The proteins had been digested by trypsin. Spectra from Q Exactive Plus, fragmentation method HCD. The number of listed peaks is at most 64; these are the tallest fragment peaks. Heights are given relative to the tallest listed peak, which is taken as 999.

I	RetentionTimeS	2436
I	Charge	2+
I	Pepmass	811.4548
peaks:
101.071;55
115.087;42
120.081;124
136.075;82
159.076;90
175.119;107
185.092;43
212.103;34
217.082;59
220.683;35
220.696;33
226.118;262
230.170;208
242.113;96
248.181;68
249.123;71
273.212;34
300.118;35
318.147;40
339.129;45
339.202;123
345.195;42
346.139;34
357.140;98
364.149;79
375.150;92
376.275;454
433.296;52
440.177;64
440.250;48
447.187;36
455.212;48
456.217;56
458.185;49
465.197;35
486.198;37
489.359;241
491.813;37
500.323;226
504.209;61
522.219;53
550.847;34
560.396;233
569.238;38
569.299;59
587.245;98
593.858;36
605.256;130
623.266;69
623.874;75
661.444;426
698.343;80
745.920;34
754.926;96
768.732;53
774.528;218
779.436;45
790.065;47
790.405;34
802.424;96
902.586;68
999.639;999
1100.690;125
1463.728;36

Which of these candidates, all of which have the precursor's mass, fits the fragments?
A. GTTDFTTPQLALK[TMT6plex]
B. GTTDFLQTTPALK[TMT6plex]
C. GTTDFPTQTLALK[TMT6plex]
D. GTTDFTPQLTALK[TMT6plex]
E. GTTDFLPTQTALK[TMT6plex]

Option: D; peptide: GTTDFTPQLTALK[TMT6plex].

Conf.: very high, 99%
Ion assignments: imm. Q 101.071; imm. F 120.081; b2 159.076; TD internal 217.082; PQ internal 226.118; intact tag 230.170; b3-18 242.113; FT internal 249.123; PQL internal 339.202; TDF-18 internal 346.139; b4-18 357.140; TDF internal 364.149; b4 375.150; y1 376.275; TPQL internal 440.250; TTDF internal 465.197; y2 489.359; y7-17^2+ 491.813; y7^2+ 500.323; b5-18 504.209; b5 522.219; y8^2+ 550.847; y3 560.396; b6-18 605.256; b6 623.266; y4 661.444; y5 774.528; y6 902.586; y7 999.639; y8 1100.690